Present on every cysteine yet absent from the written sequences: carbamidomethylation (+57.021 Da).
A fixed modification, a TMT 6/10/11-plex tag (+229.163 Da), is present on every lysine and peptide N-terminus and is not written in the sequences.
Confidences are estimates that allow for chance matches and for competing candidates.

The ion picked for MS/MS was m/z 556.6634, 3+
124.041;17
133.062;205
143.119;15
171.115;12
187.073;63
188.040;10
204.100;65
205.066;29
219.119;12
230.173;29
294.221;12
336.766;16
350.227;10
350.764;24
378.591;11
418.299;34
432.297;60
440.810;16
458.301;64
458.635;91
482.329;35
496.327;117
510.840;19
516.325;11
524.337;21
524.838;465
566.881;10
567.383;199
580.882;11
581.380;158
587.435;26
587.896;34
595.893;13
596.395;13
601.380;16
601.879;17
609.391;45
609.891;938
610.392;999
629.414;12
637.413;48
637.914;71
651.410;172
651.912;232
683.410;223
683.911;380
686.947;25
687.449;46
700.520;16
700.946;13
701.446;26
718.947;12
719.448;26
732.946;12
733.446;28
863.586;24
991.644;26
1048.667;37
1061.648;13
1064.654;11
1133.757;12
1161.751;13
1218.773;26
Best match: KLYQGIGM(ox)VAN - 99%
Modified residues: oxidation on M8
Formula: C69[13C]8H128N16[15N]2O20S
Monoisotopic mass: 1666.9482 Da
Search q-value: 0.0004
Source protein: Peptidoglycan-binding LysM (Dhaf_2242, B8FSR2)
Termini: one end was not made by the enzyme
Order not fixed by the main ion series: none
Labelled peaks:
* 133.062 = y1
* 204.100 = y2
* 587.435 = b1
* 294.221 = b1^2
* 700.520 = b2
* 350.764 = b2^2
* 863.586 = b3
* 432.297 = b3^2
* 991.644 = b4
* 496.327 = b4^2
* 1048.667 = b5
* 524.838 = b5^2
* 1161.751 = b6
* 581.380 = b6^2
* 1218.773 = b7
* 609.891 = b7^2
* 683.410 = b8^2
* 732.946 = b9^2
* 187.073 = y2-NH3
* 516.325 = b5-NH3^2
* 601.380 = b7-NH3^2
* 1133.757 = a6
* 143.119 = internal GI-CO
* 171.115 = internal GI
* 205.066 = internal GM(ox)
* 230.173 = intact tag
* 601.879 = b7-NH3^2 iso1
* 610.392 = b7^2 iso1

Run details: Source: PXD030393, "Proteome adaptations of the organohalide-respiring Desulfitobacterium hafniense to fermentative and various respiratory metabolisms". Species: Desulfitobacterium hafniense DCB-2. Protease used: trypsin. Instrument: Orbitrap Fusion Lumos, HCD.